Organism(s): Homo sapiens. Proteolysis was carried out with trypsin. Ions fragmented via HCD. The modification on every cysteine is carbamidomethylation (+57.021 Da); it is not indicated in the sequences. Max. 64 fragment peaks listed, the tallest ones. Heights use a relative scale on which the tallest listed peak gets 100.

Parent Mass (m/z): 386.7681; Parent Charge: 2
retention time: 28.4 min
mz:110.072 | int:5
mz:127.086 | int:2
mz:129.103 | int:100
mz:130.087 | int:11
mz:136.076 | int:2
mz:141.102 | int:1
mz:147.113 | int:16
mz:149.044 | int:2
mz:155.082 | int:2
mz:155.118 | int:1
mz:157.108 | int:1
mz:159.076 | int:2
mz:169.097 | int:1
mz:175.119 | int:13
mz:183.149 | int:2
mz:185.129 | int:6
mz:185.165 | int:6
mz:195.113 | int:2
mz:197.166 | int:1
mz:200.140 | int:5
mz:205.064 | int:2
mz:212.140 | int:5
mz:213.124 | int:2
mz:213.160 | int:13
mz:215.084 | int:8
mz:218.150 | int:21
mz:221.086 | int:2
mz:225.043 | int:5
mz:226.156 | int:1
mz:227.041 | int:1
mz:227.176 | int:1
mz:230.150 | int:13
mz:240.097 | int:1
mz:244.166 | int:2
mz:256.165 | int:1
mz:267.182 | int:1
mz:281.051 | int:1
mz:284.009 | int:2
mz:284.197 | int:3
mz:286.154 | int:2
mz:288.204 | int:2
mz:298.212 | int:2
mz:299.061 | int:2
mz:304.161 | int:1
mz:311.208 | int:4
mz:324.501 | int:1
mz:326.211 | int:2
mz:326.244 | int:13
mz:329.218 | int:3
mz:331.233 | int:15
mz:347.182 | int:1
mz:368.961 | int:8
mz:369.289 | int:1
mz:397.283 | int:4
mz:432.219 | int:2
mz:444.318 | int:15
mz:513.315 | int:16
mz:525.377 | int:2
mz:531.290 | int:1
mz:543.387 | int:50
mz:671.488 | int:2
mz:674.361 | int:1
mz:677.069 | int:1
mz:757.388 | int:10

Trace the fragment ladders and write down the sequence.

A precursor at m/z 386.7681 with charge 2+ means a neutral mass of 771.522 Da.

y series, C-terminal residue first, counted from water plus a proton (19.018):
y1 147.113: +128.095 = K
y2 218.150: +71.037 = A
y3 331.233: +113.083 = L/I
y4 444.318: +113.085 = L/I
y5 543.387: +99.069 = V
y6 671.488: +128.101 = K
MH+ - last y ion: 101.04 = T

The b-ion series, read from the N-terminus, with a start of 1.007 (one proton):
b2 230.150: +229.143 = perhaps K + T (order unknown)
b3 329.218: +99.068 = V

The sequence assigned to this spectrum is TKVLLAK, and its computed mass is 771.522 Da. The mass differences alone cannot distinguish L from I.

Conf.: almost certain, 99%
Peak labels: {"y1": 147.113, "y2": 218.150, "y3": 331.233, "y4": 444.318, "y5": 543.387, "y6": 671.488, "b2": 230.150, "b3": 329.218, "y1-H2O": 129.103, "y1-NH3": 130.087, "y2-H2O": 200.140, "b2-H2O": 212.140, "b2-NH3": 213.124, "b3-H2O": 311.208, "int LLA": 298.212, "int VLL": 326.244, "int VLLA": 397.283}